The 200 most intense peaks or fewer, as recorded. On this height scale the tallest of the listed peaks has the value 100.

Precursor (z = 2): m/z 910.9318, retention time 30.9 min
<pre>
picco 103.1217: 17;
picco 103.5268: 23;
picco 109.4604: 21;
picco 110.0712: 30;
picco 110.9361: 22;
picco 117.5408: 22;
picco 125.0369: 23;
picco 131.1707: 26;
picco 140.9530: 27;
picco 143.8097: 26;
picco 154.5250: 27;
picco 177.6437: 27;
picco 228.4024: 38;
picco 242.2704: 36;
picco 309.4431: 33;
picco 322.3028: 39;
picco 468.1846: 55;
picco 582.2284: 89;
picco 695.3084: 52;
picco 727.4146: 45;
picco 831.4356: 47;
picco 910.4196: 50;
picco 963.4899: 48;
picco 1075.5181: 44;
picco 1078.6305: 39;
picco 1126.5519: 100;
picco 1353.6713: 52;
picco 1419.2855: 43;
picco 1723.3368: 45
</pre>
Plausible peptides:
1. SDQHNIYGGW[Oxidation]TTANIK - doubtful, 35%
2. something unlisted - leaning, 65%
Precursor neutral mass: 1819.849 Da
Assignments: 110.0712 = H immonium; 468.1846 = b4; 582.2284 = b5; 695.3084 = b6; 831.4356 = y7-H2O; 963.4899 = y9; 1126.5519 = y10; 1353.6713 = y12

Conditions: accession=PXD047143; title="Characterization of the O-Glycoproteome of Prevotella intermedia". Sample from Prevotella intermedia ATCC 25611 = DSM 20706. Digestion protease: trypsin. Source instrument: Orbitrap Fusion Lumos.